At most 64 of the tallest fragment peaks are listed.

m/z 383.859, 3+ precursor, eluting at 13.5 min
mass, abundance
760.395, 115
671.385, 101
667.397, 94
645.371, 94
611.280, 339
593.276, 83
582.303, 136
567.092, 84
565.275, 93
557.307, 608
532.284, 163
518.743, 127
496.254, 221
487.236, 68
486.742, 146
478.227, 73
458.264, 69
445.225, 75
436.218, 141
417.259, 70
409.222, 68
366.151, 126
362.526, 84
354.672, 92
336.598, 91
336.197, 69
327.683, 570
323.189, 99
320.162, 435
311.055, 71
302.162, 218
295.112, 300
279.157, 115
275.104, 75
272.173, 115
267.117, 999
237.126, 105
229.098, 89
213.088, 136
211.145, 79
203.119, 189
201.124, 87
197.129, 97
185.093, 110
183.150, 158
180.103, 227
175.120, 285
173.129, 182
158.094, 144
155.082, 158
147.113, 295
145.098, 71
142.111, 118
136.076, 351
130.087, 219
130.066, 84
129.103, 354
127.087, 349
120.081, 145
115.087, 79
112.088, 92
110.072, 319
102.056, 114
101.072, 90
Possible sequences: {"LM(ox)EDLDRNK": "90%"}
PTMs: oxidation on M2
Monoisotopic mass: 1148.5496 Da
From protein: Protein S100-A6 (S100A6, P06703)
Residues: 56-64
Organism: Homo sapiens
Annotated peaks:
102.056  imm. E
112.088  imm. R-NH3
129.103  y1-H2O
130.087  y1-NH3
147.113  y1
197.129  b2-CH4SO
323.189  y5++
362.526  precursor-CH4SO+++
417.259  y3
436.218  y7-H2O++
445.225  y7++
486.742  y8-CH4SO++
518.743  y8++
532.284  y4
645.371  y5
760.395  y6

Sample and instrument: Organism(s): Homo sapiens. Experimental condition: strain: U-2 OS; material: cells. For digestion, trypsin was used. Spectra were acquired by HCD fragmentation; the instrument was Q Exactive HF.